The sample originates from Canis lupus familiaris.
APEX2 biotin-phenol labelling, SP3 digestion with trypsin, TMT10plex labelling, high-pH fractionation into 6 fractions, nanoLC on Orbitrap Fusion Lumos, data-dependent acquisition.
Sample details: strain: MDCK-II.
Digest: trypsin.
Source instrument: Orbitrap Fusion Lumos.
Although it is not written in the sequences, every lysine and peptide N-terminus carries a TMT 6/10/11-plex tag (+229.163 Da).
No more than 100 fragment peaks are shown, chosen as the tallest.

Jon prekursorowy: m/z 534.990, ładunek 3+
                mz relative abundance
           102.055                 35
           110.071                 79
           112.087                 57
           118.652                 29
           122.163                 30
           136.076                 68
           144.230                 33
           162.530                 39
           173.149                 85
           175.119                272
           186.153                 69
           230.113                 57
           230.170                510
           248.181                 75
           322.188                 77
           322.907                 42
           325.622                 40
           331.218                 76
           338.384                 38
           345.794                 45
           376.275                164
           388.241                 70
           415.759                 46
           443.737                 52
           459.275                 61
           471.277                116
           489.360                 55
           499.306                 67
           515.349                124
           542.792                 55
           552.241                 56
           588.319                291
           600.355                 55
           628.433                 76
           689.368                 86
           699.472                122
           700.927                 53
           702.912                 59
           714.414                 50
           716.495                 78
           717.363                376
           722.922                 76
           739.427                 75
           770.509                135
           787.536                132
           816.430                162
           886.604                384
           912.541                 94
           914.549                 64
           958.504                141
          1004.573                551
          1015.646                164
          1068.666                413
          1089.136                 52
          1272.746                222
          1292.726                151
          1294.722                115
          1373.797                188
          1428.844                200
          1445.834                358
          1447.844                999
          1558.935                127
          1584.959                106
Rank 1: TQEEVAALKR
Confidence: 99%
Chemical formula: C64[13C]8H125N17[15N]2O21
Intensity explained: 42%
Backbone bonds with an ion: 8 of 9
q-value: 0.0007
Neutral mass: 1601.948 Da
Stretches of unproven order: L8-K9
Assigned peaks: y1 (175.119); y4 (716.495); y5 (787.536); y6 (886.604); y7 (1015.646); y9 (1272.746); b1 (331.218); b2 (459.275); b3 (588.319); b4 (717.363); b5 (816.430); b7 (958.504); b9 (1428.844); y2-NH3 (515.349); y3-NH3 (628.433); y4-NH3 (699.472); y5-NH3 (770.509); a4 (689.368); immonium E (102.055); immonium R-NH3 (112.087); tag ion (230.170)